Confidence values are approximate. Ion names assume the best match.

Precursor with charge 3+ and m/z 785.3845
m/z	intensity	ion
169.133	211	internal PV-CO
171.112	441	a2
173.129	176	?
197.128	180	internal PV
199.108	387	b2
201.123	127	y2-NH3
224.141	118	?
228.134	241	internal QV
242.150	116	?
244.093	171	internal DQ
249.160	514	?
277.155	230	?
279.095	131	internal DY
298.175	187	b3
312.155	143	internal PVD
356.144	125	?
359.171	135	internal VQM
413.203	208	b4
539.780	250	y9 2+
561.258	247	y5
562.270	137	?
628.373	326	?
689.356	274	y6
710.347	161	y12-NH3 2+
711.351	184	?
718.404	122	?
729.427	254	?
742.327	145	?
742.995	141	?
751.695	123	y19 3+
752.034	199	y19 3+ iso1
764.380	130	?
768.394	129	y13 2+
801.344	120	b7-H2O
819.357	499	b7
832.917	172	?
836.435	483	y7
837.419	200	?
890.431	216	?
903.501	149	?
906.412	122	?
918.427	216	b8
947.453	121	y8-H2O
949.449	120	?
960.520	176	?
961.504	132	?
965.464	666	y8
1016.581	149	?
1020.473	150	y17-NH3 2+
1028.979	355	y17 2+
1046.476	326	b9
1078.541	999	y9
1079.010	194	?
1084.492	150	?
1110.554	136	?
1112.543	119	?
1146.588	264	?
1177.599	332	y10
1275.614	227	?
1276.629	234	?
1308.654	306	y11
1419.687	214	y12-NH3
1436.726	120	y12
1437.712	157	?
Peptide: TPVDYDQVQMVIEFKNDNAK [firm]
Modified residues: none | Molecular formula: C103H160N26O35S | Calculated mass: 2353.1260 Da | Intensity explained: 61% | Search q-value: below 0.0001 | Source protein: TasA (BATR1942_10625, A0ABN3ZAA7) | Protein positions: 187-206 | Protein's organism: Bacillus atrophaeus

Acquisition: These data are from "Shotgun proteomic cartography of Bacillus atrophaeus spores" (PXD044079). Sample species: Bacillus atrophaeus ATCC 9372. Conditions of this sample: strain: ATCC 9372; material: spores; extract: SDS-PAGE single band, trypsin digest. Protein cleavage by trypsin. Source instrument: Q Exactive HF.